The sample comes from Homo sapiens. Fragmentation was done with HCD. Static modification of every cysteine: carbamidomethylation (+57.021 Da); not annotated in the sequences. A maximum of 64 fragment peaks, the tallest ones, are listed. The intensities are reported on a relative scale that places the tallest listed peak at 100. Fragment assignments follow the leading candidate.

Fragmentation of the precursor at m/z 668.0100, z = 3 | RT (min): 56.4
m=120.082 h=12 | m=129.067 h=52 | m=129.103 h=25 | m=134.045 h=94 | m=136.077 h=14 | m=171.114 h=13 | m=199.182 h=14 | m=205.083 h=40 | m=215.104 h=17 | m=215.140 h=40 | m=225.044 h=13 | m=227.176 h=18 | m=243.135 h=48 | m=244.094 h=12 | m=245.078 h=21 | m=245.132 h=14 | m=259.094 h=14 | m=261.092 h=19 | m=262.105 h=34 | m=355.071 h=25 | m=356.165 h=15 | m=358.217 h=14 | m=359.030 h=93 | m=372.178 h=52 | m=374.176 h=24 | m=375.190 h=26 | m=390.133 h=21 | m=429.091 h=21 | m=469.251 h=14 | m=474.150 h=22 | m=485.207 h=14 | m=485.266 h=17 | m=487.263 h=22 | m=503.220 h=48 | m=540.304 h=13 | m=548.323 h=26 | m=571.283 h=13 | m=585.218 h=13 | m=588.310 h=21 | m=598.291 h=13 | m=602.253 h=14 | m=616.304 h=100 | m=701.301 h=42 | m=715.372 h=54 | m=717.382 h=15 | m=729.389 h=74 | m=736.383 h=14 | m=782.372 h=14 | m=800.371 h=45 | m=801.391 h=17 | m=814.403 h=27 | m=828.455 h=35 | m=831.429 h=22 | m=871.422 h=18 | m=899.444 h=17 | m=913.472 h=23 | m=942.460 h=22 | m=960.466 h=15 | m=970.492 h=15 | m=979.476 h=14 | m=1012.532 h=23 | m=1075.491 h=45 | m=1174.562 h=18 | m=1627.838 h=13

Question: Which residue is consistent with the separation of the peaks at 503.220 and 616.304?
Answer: A difference of 113.084 is observed; it matches leucine or isoleucine (L/I), residue mass 113.084.

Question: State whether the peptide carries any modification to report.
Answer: No reportable modification.

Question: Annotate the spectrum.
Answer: y1 = 134.045 | y2 = 205.083 | y3 = 262.105 | y4 = 375.190 | y7 = 717.382 | y8 = 831.429 | y9 = 960.466 | y10 = 1075.491 | y11 = 1174.562 | b2 = 243.135 | b3 = 372.178 | b4 = 503.220 | b5 = 616.304 | b6 = 729.389 | b7 = 828.455 | b14 = 1627.838 | y3-H2O = 244.094 | y9-H2O = 942.460 | b4-H2O = 485.207 | b5-H2O = 598.291 | a2 = 215.140 | a5 = 588.310 | int. GA = 129.067 | int. IG = 171.114 | int. LI-CO = 199.182 | int. VD = 215.104 | int. LI = 227.176 | int. DE = 245.078 | int. ML = 245.132 | int. EE = 259.094 | int. EM = 261.092 | int. EML-H2O = 356.165 | int. MLI = 358.217 | int. EML = 374.176 | int. EEM = 390.133 | int. DEND = 474.150 | int. EMLI = 487.263

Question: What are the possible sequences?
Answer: LEEMLIVVDENDKVIGAD, 99%

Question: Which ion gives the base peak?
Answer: The peak at m/z 616.304 is b5: the first 5 residues (LEEML), charge 1+.